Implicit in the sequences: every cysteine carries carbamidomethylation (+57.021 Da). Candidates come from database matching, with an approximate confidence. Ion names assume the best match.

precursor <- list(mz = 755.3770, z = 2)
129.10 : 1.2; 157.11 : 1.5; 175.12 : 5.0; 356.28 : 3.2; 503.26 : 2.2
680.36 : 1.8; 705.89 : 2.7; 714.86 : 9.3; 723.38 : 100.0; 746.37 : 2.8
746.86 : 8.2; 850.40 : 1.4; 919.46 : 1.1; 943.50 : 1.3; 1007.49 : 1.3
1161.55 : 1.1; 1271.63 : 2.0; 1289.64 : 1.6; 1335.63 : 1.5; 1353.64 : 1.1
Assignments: 157.11 is y1-H2O, 175.12 is y1, 356.28 is a3, 503.26 is y4, 723.38 is parent-CH4SO²⁺, 746.37 is parent-H2O²⁺, 746.86 is parent-NH3²⁺, 850.40 is y7, 943.50 is b8-CH4SO, 1007.49 is b8, 1161.55 is y10-CH4SO, 1271.63 is b11-CH4SO, 1289.64 is y11-CH4SO, 1335.63 is b11, 1353.64 is y11
Candidate: RKVM[Oxidation]EAFEQAER, probability 90%
Mods: oxidation on M4
Calculated monoisotopic mass: 1508.7406 Da
Matched intensity: 89%
Protein: 2-oxoisovalerate dehydrogenase subunit alpha, mitochondrial (BCKDHA, P12694)
Species: Homo sapiens
Precursor neutral mass: 1508.739 Da
Stretches of unproven order: K2-E5, A6-E8, Q9-E11

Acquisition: In terms of species, the sample is from Homo sapiens. Recorded for this sample: material: right atrium biopsy; clinical group: mitral valve regurgitation; fraction: 3. The protein sample was treated with trypsin for digestion. The spectra come from Q Exactive, and fragmentation was by HCD.